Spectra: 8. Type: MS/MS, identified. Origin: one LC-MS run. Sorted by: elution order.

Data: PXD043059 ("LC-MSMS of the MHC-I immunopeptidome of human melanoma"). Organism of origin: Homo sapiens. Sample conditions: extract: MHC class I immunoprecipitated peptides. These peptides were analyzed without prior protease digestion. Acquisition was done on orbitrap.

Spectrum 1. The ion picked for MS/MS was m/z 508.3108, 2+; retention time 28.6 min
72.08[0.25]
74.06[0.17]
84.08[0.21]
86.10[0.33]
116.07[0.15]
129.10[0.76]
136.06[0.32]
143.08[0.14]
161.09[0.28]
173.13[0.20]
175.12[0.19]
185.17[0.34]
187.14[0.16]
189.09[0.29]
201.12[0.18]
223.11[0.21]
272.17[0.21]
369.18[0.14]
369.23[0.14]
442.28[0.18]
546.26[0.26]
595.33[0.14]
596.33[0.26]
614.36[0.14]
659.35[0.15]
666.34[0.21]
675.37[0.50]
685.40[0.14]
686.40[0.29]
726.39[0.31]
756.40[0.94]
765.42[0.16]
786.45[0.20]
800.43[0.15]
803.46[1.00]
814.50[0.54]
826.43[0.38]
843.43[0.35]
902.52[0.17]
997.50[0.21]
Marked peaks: y8+ at 803.46; y1-H2O+ at 129.10; y7+ at 675.37; a2+ at 185.17; Imm-L/I at 86.10; Imm-V at 72.08; Imm-K-NH3 at 84.08; Imm-T at 74.06; y9+ at 902.52
First choice: LVKGAEITGK (prob. 90%)
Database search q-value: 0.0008

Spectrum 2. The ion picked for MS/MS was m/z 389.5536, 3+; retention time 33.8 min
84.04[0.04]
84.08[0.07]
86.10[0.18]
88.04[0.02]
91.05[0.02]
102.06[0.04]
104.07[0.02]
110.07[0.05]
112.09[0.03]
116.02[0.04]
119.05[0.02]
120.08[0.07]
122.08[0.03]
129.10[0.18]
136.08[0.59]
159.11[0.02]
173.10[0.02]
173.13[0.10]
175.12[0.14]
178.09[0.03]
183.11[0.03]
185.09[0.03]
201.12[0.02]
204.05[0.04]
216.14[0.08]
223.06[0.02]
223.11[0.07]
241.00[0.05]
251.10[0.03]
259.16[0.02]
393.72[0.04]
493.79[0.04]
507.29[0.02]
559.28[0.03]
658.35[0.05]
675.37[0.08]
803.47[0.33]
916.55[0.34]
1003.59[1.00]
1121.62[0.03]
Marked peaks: y8+ at 1003.59; Imm-Y at 136.08; y7+ at 916.55; y6+ at 803.47; Imm-L/I at 86.10; y1+ at 175.12; internal SI-CO at 173.13; y5+ at 675.37; a2+ at 223.11; Imm-K-NH3 at 84.08; y5-NH3+ at 658.35; y8-NH3++ at 493.79; y6-NH3++ at 393.72; Imm-R-NH3 at 112.09; b2+ at 251.10; internal SI-H2O at 183.11; y4-NH3+ at 559.28; internal SI at 201.12
First choice: YSIKVMNRR (prob. 98%)
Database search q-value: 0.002

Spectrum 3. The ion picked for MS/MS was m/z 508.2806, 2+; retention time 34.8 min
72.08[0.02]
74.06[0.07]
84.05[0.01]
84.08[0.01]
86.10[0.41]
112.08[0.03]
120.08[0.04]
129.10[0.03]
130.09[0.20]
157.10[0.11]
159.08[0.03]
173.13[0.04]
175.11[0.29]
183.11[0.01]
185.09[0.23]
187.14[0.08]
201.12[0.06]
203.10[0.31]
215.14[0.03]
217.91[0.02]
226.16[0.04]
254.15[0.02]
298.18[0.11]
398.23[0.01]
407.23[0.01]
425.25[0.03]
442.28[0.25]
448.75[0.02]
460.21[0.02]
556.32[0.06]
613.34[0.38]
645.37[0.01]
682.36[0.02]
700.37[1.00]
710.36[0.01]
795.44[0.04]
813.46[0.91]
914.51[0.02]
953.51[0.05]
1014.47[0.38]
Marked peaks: y7+ at 700.37; y8+ at 813.46; Imm-L/I at 86.10; y6+ at 613.34; b2+ at 203.10; a2+ at 175.11; y4+ at 442.28; b2-H2O+ at 185.09; b3-H2O+ at 298.18; internal TL-CO at 187.14; a1+ at 74.06; internal LS at 201.12; y5+ at 556.32; internal LS-CO at 173.13; y8-H2O+ at 795.44; y4-NH3+ at 425.25; internal TL at 215.14; y9-H2O++ at 448.75; Imm-V at 72.08; y9+ at 914.51; y7-H2O+ at 682.36; internal LS-H2O at 183.11; y8++ at 407.23; y8-H2O++ at 398.23
First choice: TTLSGNPAVR (prob. 99%)
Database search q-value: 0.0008

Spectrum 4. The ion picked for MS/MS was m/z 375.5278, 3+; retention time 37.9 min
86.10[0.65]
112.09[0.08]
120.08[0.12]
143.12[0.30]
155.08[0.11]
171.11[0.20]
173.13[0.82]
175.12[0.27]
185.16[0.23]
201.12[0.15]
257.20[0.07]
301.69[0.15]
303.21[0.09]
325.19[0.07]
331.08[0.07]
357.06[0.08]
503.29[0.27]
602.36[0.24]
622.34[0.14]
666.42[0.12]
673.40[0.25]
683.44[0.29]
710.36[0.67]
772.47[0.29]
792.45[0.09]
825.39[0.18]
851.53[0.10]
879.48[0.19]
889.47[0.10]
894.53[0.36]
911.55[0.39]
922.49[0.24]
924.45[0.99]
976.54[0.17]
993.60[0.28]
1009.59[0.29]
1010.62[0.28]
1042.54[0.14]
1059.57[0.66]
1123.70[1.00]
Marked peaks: y7+ at 924.45; a2+ at 173.13; y5+ at 710.36; Imm-L/I at 86.10; y1+ at 175.12; y6+ at 825.39; b2+ at 201.12; Imm-R-NH3 at 112.09
First choice: SIVDSYERR (prob. 95%)
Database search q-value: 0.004

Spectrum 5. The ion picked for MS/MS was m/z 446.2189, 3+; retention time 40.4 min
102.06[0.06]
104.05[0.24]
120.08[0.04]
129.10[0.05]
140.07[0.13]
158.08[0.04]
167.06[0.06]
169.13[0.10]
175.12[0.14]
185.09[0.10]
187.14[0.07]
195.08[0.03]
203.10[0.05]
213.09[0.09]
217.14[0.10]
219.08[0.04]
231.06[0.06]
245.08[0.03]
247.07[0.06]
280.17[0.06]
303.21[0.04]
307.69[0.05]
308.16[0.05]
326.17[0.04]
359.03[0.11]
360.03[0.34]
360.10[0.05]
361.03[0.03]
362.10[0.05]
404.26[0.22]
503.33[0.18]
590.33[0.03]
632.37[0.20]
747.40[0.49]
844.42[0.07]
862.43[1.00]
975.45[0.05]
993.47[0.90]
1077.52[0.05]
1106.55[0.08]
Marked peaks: y7+ at 862.43; y8+ at 993.47; y6+ at 747.40; Imm-M at 104.05; y3+ at 404.26; y5+ at 632.37; y4+ at 503.33; y1+ at 175.12; b2-H2O+ at 213.09; y9+ at 1106.55; y7-H2O+ at 844.42; a1+ at 102.06; internal MD at 247.07; internal DD at 231.06; y5-H2O++ at 307.69; internal DDE at 360.10; a2+ at 203.10; internal MDD at 362.10; internal MD-CO at 219.08; b3-H2O+ at 326.17; y2+ at 303.21; internal DE at 245.08
First choice: ETIMDDEVTKR (prob. 99%)
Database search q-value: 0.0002

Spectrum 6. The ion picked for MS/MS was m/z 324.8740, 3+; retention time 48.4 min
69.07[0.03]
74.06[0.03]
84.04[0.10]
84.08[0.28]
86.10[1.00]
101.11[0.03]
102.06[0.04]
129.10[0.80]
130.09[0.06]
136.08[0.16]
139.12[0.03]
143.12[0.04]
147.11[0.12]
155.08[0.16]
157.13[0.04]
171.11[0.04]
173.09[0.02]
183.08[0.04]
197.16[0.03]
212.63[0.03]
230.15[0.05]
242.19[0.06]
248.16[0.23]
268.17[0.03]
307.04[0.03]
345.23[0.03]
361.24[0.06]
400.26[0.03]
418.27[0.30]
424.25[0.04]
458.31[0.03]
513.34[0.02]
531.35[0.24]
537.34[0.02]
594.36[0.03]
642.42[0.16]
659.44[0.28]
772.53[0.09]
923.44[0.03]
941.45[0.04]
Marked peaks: Imm-L/I at 86.10; y1-H2O+ at 129.10; y4+ at 418.27; y6+ at 659.44; Imm-K-NH3 at 84.08; y5+ at 531.35; y2+ at 248.16; y6-NH3+ at 642.42; y1+ at 147.11; Imm-E-H2O at 84.04; y7+ at 772.53; y1-NH3+ at 130.09; y3+ at 361.24; internal IK at 242.19; y2-H2O+ at 230.15; b2-H2O+ at 183.08; internal IG-CO at 143.12; b4-H2O+ at 424.25; internal IG at 171.11; a1+ at 102.06; y4-H2O+ at 400.26; b6-H2O+ at 594.36; y1++ at 74.06; Imm-K at 101.11; b4-H2O++ at 212.63; y5-H2O+ at 513.34; a2+ at 173.09; b5-H2O+ at 537.34
First choice: EAIKIGLTK (prob. 99%)
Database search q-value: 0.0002

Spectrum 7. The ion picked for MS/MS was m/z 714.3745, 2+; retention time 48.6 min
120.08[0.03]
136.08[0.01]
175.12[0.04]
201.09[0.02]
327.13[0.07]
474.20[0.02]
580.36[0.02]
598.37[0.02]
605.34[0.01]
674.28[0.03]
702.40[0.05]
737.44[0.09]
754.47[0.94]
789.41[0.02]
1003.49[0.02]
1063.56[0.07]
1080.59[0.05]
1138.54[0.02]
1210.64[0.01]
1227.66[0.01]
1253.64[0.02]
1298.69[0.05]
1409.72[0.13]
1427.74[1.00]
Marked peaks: p+ at 1427.74; y6+ at 754.47; y6-NH3+ at 737.44; internal PND at 327.13; y9-NH3+ at 1063.56; y11+ at 1298.69; y9+ at 1080.59; y1+ at 175.12; b6+ at 674.28; Imm-F at 120.08; b2+ at 201.09; internal PRVIN at 580.36; b11+ at 1253.64; internal FPND at 474.20; y10-NH3+ at 1210.64; y10+ at 1227.66
First choice: EAFPNDPRVINR (prob. 90%)
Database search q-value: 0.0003

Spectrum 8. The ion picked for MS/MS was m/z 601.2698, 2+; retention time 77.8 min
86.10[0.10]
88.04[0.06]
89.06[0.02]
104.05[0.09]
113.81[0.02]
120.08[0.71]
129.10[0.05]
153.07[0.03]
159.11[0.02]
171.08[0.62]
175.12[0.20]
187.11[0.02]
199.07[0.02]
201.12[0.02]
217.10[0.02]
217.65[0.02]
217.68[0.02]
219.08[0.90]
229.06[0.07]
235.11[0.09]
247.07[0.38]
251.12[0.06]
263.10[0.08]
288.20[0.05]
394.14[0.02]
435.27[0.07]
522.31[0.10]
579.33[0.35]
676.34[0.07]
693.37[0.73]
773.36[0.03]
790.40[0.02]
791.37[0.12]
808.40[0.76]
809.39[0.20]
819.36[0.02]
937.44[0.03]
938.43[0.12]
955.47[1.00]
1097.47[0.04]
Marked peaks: y8+ at 955.47; a2+ at 219.08; y7+ at 808.40; y6+ at 693.37; Imm-F at 120.08; b2+ at 247.07; y5+ at 579.33; y1+ at 175.12; y7-NH3+ at 791.37; y8-NH3+ at 938.43; y4+ at 522.31; Imm-L/I at 86.10; Imm-M at 104.05; internal SF at 235.11; internal FD at 263.10; y3+ at 435.27; y6-NH3+ at 676.34; b2-H2O+ at 229.06; a1+ at 88.04; y2+ at 288.20; y8-H2O+ at 937.44; internal SF-H2O at 217.10; b3+ at 394.14
First choice: DMFDNGSFLR (prob. 99%)
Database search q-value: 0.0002